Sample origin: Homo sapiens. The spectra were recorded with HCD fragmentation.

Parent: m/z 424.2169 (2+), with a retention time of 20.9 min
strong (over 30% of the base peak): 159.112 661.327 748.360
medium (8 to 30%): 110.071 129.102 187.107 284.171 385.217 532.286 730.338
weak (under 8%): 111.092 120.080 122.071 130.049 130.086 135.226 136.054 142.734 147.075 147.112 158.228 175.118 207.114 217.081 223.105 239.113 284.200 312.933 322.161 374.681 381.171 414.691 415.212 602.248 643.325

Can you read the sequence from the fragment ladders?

The precursor at m/z 424.2169 with charge 2+ has a neutral mass of 846.419 Da.

Stepping through the y ions from the C-terminus, beginning from water plus a proton (19.018):
y1 147.112: +128.094 = K
y2 284.171: +137.059 = H
y3 385.217: +101.046 = T
y4 532.286: +147.069 = F
y5 661.327: +129.041 = E
y6 748.360: +87.033 = S
Last y ion to whole peptide (MH+): 99.07 = V

Match: VSEFTHK, calculated mass 846.424 Da.

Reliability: 0.99
Peak labels:
147.112	y1
284.171	y2
385.217	y3
532.286	y4
661.327	y5
748.360	y6
374.681	y6(2+)
187.107	b2
129.102	y1-H2O
130.086	y1-NH3
643.325	y5-H2O
322.161	y5-H2O(2+)
159.112	a2
415.212	p-H2O(2+)
217.081	SE internal
239.113	TH internal
110.071	imm(H)
120.080	imm(F)